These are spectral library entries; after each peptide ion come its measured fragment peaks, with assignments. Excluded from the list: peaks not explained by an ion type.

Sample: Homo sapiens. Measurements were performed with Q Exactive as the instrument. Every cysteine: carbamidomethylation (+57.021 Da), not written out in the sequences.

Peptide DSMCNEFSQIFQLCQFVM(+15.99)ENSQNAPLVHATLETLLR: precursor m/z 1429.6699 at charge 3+
316.095/0.14 = b(3)-H2O
334.106/0.12 = b(3)
404.123/0.26 = int. CNE
494.137/0.14 = b(4)
502.332/0.30 = y(4)
631.379/0.23 = y(5)
681.907/0.47 = y(12)++
717.422/0.18 = y(13)++
719.211/0.14 = b(6)-H2O
720.194/0.29 = b(6)-NH3
737.221/0.60 = b(6)
744.459/0.13 = y(6)
774.446/0.13 = y(14)++
845.509/0.30 = y(7)
867.266/0.22 = b(7)-NH3
881.990/0.17 = y(16)++
884.288/0.24 = b(7)
916.544/0.55 = y(8)
939.015/0.12 = y(17)++
939.513/0.16 = y(17)++ isotope
971.324/0.14 = b(8)
1003.533/0.14 = y(18)++
1053.603/0.94 = y(9)
1077.056/0.40 = y(19)++
1081.361/0.18 = b(9)-H2O
1099.382/0.20 = b(9)
1126.585/0.26 = y(20)++
1195.432/0.16 = b(10)-NH3
1200.130/0.14 = y(21)++
1200.625/0.28 = y(21)++ isotope
1212.458/0.29 = b(10)
1264.148/0.16 = y(22)++
1312.172/0.17 = y(23)-CH4SO++
1335.653/0.12 = y(23)-NH3++
1344.170/0.53 = y(23)++
1362.807/1.00 = y(12)
1368.716/0.16 = y(24)-CH4SO++
1400.712/0.45 = y(24)++
1456.223/0.25 = y(25)-NH3++
1464.741/0.33 = y(25)++
1506.274/0.31 = y(26)-CH4SO++
1538.271/0.76 = y(26)++
1547.884/0.19 = y(14)
1548.910/0.16 = y(14) isotope
1562.811/0.13 = y(27)-CH4SO++
1594.810/0.40 = y(27)++
1650.329/0.12 = y(28)-NH3++
1658.838/0.14 = y(28)++
1659.334/0.32 = y(28)++ isotope
1670.355/0.19 = y(29)-CH4SO++
1702.353/0.40 = y(29)++
1743.886/0.12 = y(30)-CH4SO++
1762.985/0.14 = y(16)
1775.881/0.28 = y(30)++
1877.016/0.14 = y(17)
Match confidence: 99%